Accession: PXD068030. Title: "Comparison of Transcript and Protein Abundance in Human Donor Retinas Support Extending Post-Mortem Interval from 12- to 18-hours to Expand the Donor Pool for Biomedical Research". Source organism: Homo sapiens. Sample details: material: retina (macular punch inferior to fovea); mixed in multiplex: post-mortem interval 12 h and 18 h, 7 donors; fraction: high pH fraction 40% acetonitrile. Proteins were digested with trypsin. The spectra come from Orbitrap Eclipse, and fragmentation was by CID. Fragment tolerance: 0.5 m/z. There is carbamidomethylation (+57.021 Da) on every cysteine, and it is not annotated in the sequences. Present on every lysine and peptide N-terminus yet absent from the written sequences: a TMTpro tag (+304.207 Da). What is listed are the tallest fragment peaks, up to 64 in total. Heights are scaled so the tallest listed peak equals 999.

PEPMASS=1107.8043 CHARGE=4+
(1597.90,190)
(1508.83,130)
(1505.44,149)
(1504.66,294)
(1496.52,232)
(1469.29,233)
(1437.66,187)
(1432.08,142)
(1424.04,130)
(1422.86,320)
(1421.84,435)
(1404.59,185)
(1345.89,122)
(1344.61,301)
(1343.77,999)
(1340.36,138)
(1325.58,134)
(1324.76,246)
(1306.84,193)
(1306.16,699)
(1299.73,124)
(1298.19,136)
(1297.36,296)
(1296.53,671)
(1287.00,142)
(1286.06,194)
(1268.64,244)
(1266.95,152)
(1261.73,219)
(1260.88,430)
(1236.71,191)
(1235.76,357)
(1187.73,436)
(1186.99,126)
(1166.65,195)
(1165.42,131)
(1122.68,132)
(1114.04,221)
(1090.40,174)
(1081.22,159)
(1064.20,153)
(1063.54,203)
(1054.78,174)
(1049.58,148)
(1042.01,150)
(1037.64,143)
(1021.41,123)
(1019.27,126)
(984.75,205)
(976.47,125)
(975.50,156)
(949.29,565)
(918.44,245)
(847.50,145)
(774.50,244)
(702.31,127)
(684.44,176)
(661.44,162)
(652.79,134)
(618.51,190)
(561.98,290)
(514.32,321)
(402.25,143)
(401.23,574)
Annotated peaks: y3 (401.23) | y4 (514.32) | y6 (684.44) | y7 (847.50) | y12 (1437.66) | y20++ (1166.65) | y22++ (1266.95) | y23++ (1340.36) | y26++ (1504.66) | b4 (661.44) | b5 (774.50) | b7 (975.50) | b8 (1122.68) | b9 (1235.76) | b11 (1421.84) | b15++ (949.29) | b19++ (1186.99) | b20++ (1260.88) | b21++ (1296.53) | b22++ (1324.76) | b24++ (1432.08) | b25++ (1496.52) | y3 13C (402.25) | b9 13C (1236.71) | b11 13C (1422.86)
Putative peptide: GGELISNFISVAEQFAEEFFAGDVESFLNEYGLLPER
P(correct): 0.90
Elemental formula: C197[13C]7H300N44[15N]2O64
Calculated mass: 4427.1810 Da
Error: +1.6 ppm
Explained intensity: 44%
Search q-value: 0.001
Source protein: Phosducin (PDC, P20941)
Protein positions: 194-230